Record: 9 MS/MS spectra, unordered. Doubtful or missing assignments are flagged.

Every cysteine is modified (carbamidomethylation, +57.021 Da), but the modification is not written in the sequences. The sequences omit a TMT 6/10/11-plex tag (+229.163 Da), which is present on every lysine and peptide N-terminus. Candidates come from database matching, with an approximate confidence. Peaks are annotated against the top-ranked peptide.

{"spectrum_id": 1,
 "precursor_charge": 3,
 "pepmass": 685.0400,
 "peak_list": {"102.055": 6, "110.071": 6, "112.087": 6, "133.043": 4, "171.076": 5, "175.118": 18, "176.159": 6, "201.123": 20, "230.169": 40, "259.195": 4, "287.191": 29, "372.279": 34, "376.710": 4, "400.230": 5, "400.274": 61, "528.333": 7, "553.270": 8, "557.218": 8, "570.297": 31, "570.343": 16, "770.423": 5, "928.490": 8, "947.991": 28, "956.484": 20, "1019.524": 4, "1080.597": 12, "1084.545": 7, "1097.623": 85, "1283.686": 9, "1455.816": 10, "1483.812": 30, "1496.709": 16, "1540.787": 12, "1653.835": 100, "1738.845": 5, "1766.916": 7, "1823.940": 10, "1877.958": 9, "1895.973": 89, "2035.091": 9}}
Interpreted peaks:
- y1, 175.118
- y4, 400.230
- y6, 570.297
- y9, 1097.623
- y11, 1283.686
- y14, 1540.787
- y15, 1653.835
- y16, 1766.916
- b1, 287.191
- b2, 400.274
- b4, 570.343
- b6, 770.423
- b8, 956.484
- b11, 1483.812
- y6-NH3, 553.270
- y9-NH3, 1080.597
- a1, 259.195
- a2, 372.279
- a8, 928.490
- a11, 1455.816
- internal P[+15.9949]G, 171.076
- internal P[+15.9949]GK, 528.333
- internal P[+15.9949]GP[+15.9949]SGE, 557.218
- imm E, 102.055
- imm R-NH3, 112.087
- cleaved tag, 230.169
Assignment: GLP[+15.9949]GP[+15.9949]SGEP[+15.9949]GKP[+15.9949]GPAGR
Confidence in the match: more likely than not, 75%
Lower-ranked matches: something unlisted [less likely, 25%]
Precursor neutral mass: 2052.098 Da

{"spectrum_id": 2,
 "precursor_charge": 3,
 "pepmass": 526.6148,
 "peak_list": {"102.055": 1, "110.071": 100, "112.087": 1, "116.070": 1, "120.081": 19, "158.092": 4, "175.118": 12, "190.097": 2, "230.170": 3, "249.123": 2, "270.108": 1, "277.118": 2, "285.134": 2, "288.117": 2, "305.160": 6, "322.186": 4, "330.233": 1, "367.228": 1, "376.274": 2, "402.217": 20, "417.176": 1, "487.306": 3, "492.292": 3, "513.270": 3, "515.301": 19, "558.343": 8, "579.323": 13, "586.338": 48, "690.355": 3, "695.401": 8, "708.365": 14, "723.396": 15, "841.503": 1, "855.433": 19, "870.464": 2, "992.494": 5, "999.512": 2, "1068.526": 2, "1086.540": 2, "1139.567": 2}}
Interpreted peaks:
- y1, 175.118
- y2, 322.186
- y4, 492.292
- y5, 579.323
- y6, 708.365
- y7, 855.433
- y8, 992.494
- b2, 402.217
- b3, 515.301
- b4, 586.338
- b5, 723.396
- b6, 870.464
- b7, 999.512
- b8, 1086.540
- y1-NH3, 158.092
- y2-NH3, 305.160
- y6-H2O, 690.355
- b8-H2O, 1068.526
- b9-H2O, 1139.567
- a3, 487.306
- a4, 558.343
- a5, 695.401
- internal FE-CO, 249.123
- internal ESA-H2O, 270.108
- internal FE, 277.118
- internal HF, 285.134
- internal ESA, 288.117
- imm E, 102.055
- imm H, 110.071
- imm R-NH3, 112.087
- imm F, 120.081
- cleaved tag, 230.170
Assignment: GDLAHFESAVFR
Confidence in the match: almost certain, 99%
Lower-ranked matches: none
PTMs: only the fixed ones | Calculated mass: 1576.8201 Da | Protein: Uncharacterized protein (NEMVEDRAFT_v1g198667, A7RL30) | Position in protein: 2871-2882 | Precursor neutral mass: 1576.823 Da

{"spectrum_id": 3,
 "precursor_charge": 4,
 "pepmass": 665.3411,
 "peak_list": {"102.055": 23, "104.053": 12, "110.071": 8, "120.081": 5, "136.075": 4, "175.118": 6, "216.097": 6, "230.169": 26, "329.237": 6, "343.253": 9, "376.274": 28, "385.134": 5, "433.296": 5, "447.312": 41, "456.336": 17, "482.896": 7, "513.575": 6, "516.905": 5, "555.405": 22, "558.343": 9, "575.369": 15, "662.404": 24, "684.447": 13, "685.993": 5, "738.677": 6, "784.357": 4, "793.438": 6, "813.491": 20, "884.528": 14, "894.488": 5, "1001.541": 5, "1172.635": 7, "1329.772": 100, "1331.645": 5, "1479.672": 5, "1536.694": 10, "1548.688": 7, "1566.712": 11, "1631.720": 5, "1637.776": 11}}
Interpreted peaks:
- y1, 376.274
- y2, 447.312
- y3, 575.369
- y4, 662.404
- y5, 793.438
- y6, 894.488
- b1, 343.253
- b2, 456.336
- b3, 555.405
- b4, 684.447
- b5, 813.491
- b6, 884.528
- b12, 1566.712
- y3-NH3, 558.343
- internal SQ, 216.097
- imm E, 102.055
- imm M, 104.053
- cleaved tag, 230.169
Assignment: LLVEEAVNDDNSVVTMSQAK + a potassium ion in place of a proton (+37.956 Da) (site open)
Confidence in the match: highly likely, 90%
Lower-ranked matches: none
Protein: vesicle-fusing ATPase (NEMVEDRAFT_v1g190325, A7SJ61) | Position in protein: 21-40 | Precursor neutral mass: 2657.335 Da

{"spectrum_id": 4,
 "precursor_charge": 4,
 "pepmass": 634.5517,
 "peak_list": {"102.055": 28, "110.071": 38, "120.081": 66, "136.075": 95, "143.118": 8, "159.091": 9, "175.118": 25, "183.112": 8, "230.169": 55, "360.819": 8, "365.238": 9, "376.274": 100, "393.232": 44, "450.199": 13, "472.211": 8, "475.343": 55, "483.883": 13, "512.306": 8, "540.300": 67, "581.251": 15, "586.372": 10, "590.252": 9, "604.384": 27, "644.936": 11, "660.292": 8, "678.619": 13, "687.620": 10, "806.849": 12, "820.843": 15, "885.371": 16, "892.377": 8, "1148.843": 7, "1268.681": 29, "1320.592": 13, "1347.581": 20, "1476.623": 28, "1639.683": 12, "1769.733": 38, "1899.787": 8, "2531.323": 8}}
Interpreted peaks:
- y1, 376.274
- y2, 475.343
- y3, 604.384
- b1, 393.232
- b2, 540.300
- b9, 1347.581
- b10, 1476.623
- b11, 1639.683
- y3-H2O, 586.372
- y10-H2O²⁺, 806.849
- a1, 365.238
- a2, 512.306
- imm E, 102.055
- imm F, 120.081
- imm Y, 136.075
- cleaved tag, 230.169
Assignment: YFPPGNFQEEYEYEVK with a potassium ion in place of a proton (+37.956 Da) (unlocalised)
Confidence in the match: highly likely, 90%
Lower-ranked matches: none
Protein: SCP domain-containing protein (NEMVEDRAFT_v1g207412, A7S660) | Position in protein: 154-169 | Precursor neutral mass: 2534.178 Da

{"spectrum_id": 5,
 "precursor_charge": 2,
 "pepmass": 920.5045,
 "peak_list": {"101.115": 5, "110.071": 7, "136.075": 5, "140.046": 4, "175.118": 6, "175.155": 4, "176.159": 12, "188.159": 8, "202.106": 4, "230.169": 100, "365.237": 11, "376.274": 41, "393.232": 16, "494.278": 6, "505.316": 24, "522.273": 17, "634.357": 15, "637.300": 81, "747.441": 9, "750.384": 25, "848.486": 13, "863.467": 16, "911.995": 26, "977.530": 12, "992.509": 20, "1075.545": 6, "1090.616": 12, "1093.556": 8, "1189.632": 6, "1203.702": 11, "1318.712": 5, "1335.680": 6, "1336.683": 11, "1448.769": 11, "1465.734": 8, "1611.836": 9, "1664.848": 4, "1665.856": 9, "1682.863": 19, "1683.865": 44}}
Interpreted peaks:
- y1, 376.274
- y2, 505.316
- y3, 634.357
- y4, 747.441
- y5, 848.486
- y6, 977.530
- y7, 1090.616
- y8, 1203.702
- b1, 393.232
- b2, 522.273
- b3, 637.300
- b4, 750.384
- b5, 863.467
- b6, 992.509
- b7, 1093.556
- b9, 1335.680
- b7-H2O, 1075.545
- a1, 365.237
- a2, 494.278
- imm Y, 136.075
- cleaved tag, 230.169
Assignment: YQ[+0.9840]DILETLEEK
Confidence in the match: almost certain, 99%
Lower-ranked matches: none
PTMs: deamidation on Q2 | Calculated mass: 1838.9919 Da | Protein: Large ribosomal subunit protein uL13 (NEMVEDRAFT_v1g188032, A7SBZ8) | Position in protein: 149-159 | Precursor neutral mass: 1838.994 Da

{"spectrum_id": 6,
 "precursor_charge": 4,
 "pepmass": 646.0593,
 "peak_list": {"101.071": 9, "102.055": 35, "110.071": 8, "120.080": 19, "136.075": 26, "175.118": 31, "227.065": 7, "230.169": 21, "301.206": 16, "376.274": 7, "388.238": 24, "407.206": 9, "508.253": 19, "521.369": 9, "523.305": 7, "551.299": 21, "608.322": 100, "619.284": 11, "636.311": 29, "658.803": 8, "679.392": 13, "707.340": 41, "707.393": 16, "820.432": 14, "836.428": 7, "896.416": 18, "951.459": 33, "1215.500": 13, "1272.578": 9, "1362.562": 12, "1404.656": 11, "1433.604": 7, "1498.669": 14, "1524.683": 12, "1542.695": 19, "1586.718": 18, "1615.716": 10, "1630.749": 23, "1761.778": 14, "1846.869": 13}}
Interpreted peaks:
- y1, 175.118
- y3, 407.206
- y4, 508.253
- y5, 636.311
- y7, 820.432
- y14, 1630.749
- b1, 301.206
- b2, 388.238
- b3, 551.299
- b4, 608.322
- b5, 707.393
- b6, 836.428
- b7, 951.459
- b9, 1215.500
- b10, 1362.562
- b11, 1433.604
- b14, 1761.778
- y5-NH3, 619.284
- b13-H2O, 1615.716
- a3, 523.305
- a5, 679.392
- imm Q, 101.071
- imm E, 102.055
- imm F, 120.080
- imm Y, 136.075
- cleaved tag, 230.169
Assignment: ASYGVEDPEFAVTQLAQTTMR plus a calcium ion in place of two protons (+37.947 Da), site not determined
Confidence in the match: highly likely, 90%
Lower-ranked matches: none
Protein: Band 7 domain-containing protein (NEMVEDRAFT_v1g91851, A7RSJ6) | Position in protein: 18-38 | Precursor neutral mass: 2580.208 Da

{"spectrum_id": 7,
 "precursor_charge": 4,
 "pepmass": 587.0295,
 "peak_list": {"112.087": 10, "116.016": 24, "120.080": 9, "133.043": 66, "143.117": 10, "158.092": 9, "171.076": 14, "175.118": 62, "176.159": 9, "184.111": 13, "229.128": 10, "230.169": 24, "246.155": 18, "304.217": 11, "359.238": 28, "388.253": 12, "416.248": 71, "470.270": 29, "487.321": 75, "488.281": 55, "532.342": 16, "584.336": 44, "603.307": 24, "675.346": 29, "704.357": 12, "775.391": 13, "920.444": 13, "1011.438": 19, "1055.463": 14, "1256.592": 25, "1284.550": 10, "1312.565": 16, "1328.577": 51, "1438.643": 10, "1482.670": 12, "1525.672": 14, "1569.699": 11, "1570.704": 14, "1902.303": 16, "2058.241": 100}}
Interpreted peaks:
- y1, 175.118
- y2, 246.155
- y3, 359.238
- y4, 488.281
- y5, 603.307
- y6, 704.357
- y7, 775.391
- y12, 1312.565
- y14, 1482.670
- y15, 1569.699
- b1, 416.248
- b3, 675.346
- b6, 920.444
- b10, 1328.577
- b12, 1570.704
- y1-NH3, 158.092
- y2-NH3, 229.128
- y4-H2O, 470.270
- a1, 388.253
- a2, 487.321
- imm R-NH3, 112.087
- imm C(cam), 133.043
- cleaved tag, 230.169
Assignment: WVCTSGLAADLEATDEIAR plus a calcium ion in place of two protons (+37.947 Da), site not determined
Confidence in the match: highly likely, 90%
Lower-ranked matches: none
Protein: Urocanate hydratase (NEMVEDRAFT_v1g239590, A7RNH9) | Position in protein: 451-469 | Precursor neutral mass: 2344.089 Da

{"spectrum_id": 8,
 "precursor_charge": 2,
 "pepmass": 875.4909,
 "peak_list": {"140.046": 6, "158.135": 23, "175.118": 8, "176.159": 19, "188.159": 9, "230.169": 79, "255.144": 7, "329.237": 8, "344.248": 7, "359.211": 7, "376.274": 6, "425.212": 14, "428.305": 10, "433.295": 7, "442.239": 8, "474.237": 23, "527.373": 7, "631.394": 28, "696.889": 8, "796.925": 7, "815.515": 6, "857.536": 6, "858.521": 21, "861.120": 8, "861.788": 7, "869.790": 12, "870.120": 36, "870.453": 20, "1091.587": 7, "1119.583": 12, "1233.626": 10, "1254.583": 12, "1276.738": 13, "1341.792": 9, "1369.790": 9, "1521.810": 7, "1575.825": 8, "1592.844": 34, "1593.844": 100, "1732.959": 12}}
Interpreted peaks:
- y1, 376.274
- y2, 433.295
- y4, 631.394
- y7, 1276.738
- b1, 359.211
- b2, 474.237
- b5, 1119.583
- a5, 1091.587
- cleaved tag, 230.169
Assignment: EDQCKPTGK
Confidence in the match: more likely than not, 75%
Lower-ranked matches: something unlisted [less likely, 25%]
Precursor neutral mass: 1748.967 Da

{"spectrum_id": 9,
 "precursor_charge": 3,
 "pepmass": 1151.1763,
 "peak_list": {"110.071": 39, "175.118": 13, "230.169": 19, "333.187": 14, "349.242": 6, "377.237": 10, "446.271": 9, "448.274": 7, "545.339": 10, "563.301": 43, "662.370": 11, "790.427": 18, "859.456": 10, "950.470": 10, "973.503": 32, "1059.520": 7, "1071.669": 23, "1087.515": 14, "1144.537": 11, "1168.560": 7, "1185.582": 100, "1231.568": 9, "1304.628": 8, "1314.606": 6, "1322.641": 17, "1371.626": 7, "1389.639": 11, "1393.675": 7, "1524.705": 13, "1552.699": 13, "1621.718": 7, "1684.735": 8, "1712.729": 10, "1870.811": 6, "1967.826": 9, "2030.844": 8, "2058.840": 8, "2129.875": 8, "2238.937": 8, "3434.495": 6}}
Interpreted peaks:
- y1, 175.118
- y3, 333.187
- y4, 446.271
- y5, 545.339
- y8, 859.456
- y9, 973.503
- y11, 1185.582
- y12, 1322.641
- y13, 1393.675
- b1, 377.237
- b2, 448.274
- b3, 563.301
- b4, 662.370
- b5, 790.427
- b7, 1087.515
- b8, 1144.537
- b9, 1231.568
- b11, 1389.639
- b12, 1552.699
- b13, 1712.729
- b15, 2058.840
- b16, 2129.875
- y11-NH3, 1168.560
- y12-H2O, 1304.628
- b10-H2O, 1314.606
- b11-H2O, 1371.626
- a1, 349.242
- a7, 1059.520
- a12, 1524.705
- a13, 1684.735
- a15, 2030.844
- imm H, 110.071
- cleaved tag, 230.169
Assignment: FADVQCHGSTGYCWCAHPDNGQEVLGTR
Confidence in the match: more likely than not, 75%
Lower-ranked matches: something unlisted [less likely, 25%]
Precursor neutral mass: 3450.507 Da

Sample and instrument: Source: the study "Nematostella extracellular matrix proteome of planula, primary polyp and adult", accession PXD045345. The origin of the sample is Nematostella vectensis. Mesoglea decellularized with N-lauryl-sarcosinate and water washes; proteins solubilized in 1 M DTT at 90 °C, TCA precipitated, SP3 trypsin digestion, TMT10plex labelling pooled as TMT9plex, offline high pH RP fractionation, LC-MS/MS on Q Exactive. The protease here was trypsin. Data acquired on Q Exactive.